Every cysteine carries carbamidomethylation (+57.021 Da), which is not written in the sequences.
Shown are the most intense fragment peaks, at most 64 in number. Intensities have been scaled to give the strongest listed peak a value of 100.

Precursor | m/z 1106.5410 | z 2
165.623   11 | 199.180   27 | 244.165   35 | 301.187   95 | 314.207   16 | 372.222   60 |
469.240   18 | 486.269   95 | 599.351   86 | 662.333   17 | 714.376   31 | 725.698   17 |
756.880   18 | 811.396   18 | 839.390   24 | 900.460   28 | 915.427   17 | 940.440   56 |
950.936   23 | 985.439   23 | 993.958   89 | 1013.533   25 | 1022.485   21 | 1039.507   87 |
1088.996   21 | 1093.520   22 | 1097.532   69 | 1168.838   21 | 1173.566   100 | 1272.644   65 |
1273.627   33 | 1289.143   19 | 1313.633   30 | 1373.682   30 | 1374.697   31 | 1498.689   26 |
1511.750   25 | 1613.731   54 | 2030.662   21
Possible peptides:
#1 LLSASDDHTVCLWDINAGPK - 99%
Calculated monoisotopic mass: 2211.0630 Da
Precursor mass error: +2.0 ppm
Matched intensity: 70%
Bonds covered: 12 of 19
Precursor neutral mass: 2211.067 Da
Assigned peaks:
165.623   11 (none) | 199.180   27 (a2) | 244.165   35 (y2) | 301.187   95 (y3) | 314.207   16 (b3) | 372.222   60 (y4) |
469.240   18 (y5-NH3) | 486.269   95 (y5) | 599.351   86 (y6) | 662.333   17 (none) | 714.376   31 (y7) | 725.698   17 (none) |
756.880   18 (none) | 811.396   18 (a8) | 839.390   24 (b8) | 900.460   28 (y8) | 915.427   17 (none) | 940.440   56 (b9) |
950.936   23 (none) | 985.439   23 (none) | 993.958   89 (none) | 1013.533   25 (y9) | 1022.485   21 (none) | 1039.507   87 (b10) |
1088.996   21 (none) | 1093.520   22 (none) | 1097.532   69 (p-H2O²⁺) | 1168.838   21 (none) | 1173.566   100 (y10) | 1272.644   65 (y11) |
1273.627   33 (none) | 1289.143   19 (none) | 1313.633   30 (none) | 1373.682   30 (y12) | 1374.697   31 (none) | 1498.689   26 (b13) |
1511.750   25 (none) | 1613.731   54 (b14) | 2030.662   21 (none)

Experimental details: The sample originates from Homo sapiens. Sample conditions: material: peripheral blood mononuclear cell nuclear extract; treatment: none (nuclear proteome); extract: nuclear extract, FASP digest; method: label-free, SAX fractionation; fraction: SAX pH 5. The fragmentation method was HCD.